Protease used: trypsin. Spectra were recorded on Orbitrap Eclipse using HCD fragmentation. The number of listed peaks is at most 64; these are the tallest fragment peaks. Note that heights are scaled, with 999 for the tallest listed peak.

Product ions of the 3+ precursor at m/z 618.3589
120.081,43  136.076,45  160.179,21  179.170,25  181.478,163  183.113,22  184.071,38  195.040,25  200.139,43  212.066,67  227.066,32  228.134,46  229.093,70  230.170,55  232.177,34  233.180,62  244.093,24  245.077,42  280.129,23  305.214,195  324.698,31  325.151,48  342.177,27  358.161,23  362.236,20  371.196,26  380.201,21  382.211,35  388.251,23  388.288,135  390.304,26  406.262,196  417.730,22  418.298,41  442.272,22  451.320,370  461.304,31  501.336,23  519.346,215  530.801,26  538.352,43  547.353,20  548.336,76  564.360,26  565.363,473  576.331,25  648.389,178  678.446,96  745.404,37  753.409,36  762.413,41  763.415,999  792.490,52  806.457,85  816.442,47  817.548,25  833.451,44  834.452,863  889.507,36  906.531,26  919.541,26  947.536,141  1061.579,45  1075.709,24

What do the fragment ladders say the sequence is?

Precursor m/z = 618.3589, charge = 3+, neutral mass = 1852.055 Da.

The y ions, taken from the C-terminus, build up from water plus a proton (19.018):
y1 451.320: +432.302 = K(+304.21)
y2 565.363: +114.043 = N
y3 678.446: +113.083 = L/I
y4 792.490: +114.044 = N
y5 906.531: +114.041 = N
Last y ion to whole peptide (MH+): 946.53 = a gap of unknown composition

b series from the N-terminal end, starting value H+ (1.007):
b1 406.262: +405.255 = T with the terminal +304.21
b2 519.346: +113.084 = L/I
b3 648.389: +129.043 = E
b4 763.415: +115.026 = D
b5 834.452: +71.037 = A
b6 947.536: +113.084 = L/I
b7 1061.579: +114.043 = N

(tmtpro)-TLEDAINNLNK(tmtpro) matches; calculated mass 1852.055 Da. The steps do not tell L from I, so the letters chosen there are not shown by the ladders.

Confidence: 99%
Fragment annotation:
451.320	y1
565.363	y2
678.446	y3
792.490	y4
906.531	y5
406.262	b1
519.346	b2
648.389	b3
763.415	b4
834.452	b5
947.536	b6
1061.579	b7
547.353	y2-H2O
548.336	y2-NH3
889.507	y5-NH3
501.336	b2-H2O
745.404	b4-H2O
816.442	b5-H2O
806.457	a5
919.541	a6
200.139	IN-CO internal
227.066	ED-H2O internal
228.134	IN internal
229.093	NN internal
245.077	ED internal
342.177	INN internal
358.161	LED internal
305.214	whole tag